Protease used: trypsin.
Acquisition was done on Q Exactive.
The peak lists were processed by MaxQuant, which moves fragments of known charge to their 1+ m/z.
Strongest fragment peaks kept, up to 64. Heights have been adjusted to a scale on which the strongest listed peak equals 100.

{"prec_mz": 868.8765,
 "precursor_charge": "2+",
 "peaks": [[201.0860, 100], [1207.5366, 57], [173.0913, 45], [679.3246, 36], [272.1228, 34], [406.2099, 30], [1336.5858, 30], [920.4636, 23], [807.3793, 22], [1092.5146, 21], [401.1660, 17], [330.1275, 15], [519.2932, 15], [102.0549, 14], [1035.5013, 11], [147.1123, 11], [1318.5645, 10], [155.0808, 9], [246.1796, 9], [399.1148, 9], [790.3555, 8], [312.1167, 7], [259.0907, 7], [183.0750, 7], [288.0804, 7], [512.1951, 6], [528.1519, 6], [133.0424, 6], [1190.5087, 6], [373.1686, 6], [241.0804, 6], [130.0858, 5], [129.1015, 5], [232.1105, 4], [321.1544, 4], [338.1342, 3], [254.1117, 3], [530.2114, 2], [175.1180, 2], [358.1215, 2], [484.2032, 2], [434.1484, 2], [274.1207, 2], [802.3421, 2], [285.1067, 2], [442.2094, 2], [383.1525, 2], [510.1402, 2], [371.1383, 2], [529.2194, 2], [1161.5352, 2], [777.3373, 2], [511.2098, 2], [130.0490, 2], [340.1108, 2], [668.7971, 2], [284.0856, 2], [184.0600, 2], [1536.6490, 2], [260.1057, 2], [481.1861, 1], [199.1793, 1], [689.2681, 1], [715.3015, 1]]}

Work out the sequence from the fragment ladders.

Precursor at m/z 868.8765 and 2+, hence neutral mass 1735.738 Da.

Take water plus a proton (19.018) as the start and read the y series from the C-terminus:
y1 147.1123: +128.0945 = K
y2 246.1796: +99.0673 = V
y3 406.2099: +160.0303 = C(+57.02)
y4 519.2932: +113.0833 = L/I
y5 679.3246: +160.0314 = C(+57.02)
y6 807.3793: +128.0547 = Q
y7 920.4636: +113.0843 = L/I
y8 1035.5013: +115.0377 = D
y9 1092.5146: +57.0133 = G
y10 1207.5366: +115.0220 = D
y11 1336.5858: +129.0492 = E
y13 1536.6490: +200.0632 = a gap consistent with A + E
Delta mass, final y ion to intact peptide (MH+): 200.10 = a gap consistent with A + E, or L/I + S, or T + V

b series, read from the N-terminus, starting from a proton (1.007):
b2 201.0860: +200.0787 = a gap consistent with A + E
b3 272.1228: +71.0368 = A
b4 401.1660: +129.0432 = E
b5 530.2114: +129.0454 = E

What the steps support is {200.0787}AEEDGDLQC(cam)LC(cam)VK; they leave the rest open. Read L as L or I.

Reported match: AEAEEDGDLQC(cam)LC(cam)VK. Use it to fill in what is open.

AE weighs 200.080, for the gap of 200.0787.
The peptide's calculated mass is 1735.739 Da.

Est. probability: 99%
Labelled peaks:
102.0549 imm(E)
129.1015 y1-H2O
130.0858 y1-NH3
133.0424 imm(C(cam))
147.1123 y1
173.0913 a2
183.0750 b2-H2O
201.0860 b2
232.1105 internal C(cam)V-CO
241.0804 internal EE-H2O
246.1796 y2
254.1117 b3-H2O
259.0907 internal EE
260.1057 internal C(cam)V
272.1228 b3
274.1207 internal C(cam)L
288.0804 internal DGD
312.1167 internal EAE-H2O
330.1275 internal EAE
373.1686 a4
383.1525 b4-H2O
401.1660 b4
406.2099 y3
434.1484 internal C(cam)LC(cam)
512.1951 b5-H2O
519.2932 y4
530.2114 b5
668.7971 y11^2
679.3246 y5
790.3555 y6-NH3
807.3793 y6
920.4636 y7
1035.5013 y8
1092.5146 y9
1190.5087 y10-NH3
1207.5366 y10
1318.5645 y11-H2O
1336.5858 y11
1536.6490 y13